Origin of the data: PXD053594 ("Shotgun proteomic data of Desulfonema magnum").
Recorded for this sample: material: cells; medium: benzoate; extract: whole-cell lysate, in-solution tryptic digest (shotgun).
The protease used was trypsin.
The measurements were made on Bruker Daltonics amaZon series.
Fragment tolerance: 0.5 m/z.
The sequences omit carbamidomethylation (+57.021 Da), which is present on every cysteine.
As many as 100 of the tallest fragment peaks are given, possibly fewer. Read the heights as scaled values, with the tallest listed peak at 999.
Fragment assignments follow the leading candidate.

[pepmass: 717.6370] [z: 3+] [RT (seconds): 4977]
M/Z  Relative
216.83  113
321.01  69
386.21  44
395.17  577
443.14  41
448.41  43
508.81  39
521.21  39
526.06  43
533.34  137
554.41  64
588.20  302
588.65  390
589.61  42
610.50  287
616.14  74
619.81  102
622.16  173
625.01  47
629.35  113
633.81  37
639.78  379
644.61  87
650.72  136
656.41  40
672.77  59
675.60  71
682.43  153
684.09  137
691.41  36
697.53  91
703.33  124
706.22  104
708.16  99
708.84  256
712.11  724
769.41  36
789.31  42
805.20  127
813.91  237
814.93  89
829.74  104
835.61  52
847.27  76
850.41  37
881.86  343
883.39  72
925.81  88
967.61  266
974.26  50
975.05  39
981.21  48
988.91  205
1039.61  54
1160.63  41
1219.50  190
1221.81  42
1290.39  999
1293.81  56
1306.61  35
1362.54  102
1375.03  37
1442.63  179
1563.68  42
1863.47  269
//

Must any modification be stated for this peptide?
Negative.

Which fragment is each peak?
ion	m/z
y6+	789.31
y6++	395.17
y10+	1219.50
y14++	881.86
y15+	1863.47
y15+++	622.16
y16++	967.61
y17+++	684.09
b2+	216.83
b5+	526.06
b10++	588.65
b12+	1362.54
b17++	988.91
y3-NH3+	443.14
b12-H2O++	672.77
y10++ or b16-H2O+++	610.50
y16-H2O+++ or y16-NH3+++	639.78

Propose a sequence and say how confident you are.
TDATHCMDMIADEAERER (firm)

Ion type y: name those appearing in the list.
y6, y10, y14, y15, y16 and y17.

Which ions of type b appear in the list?
b2, b5, b10, b12 and b17.

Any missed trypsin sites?
1 missed: after R16.

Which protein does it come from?
DUF1638 (dnm_035180, A0A975BKP0), residues 101 to 118.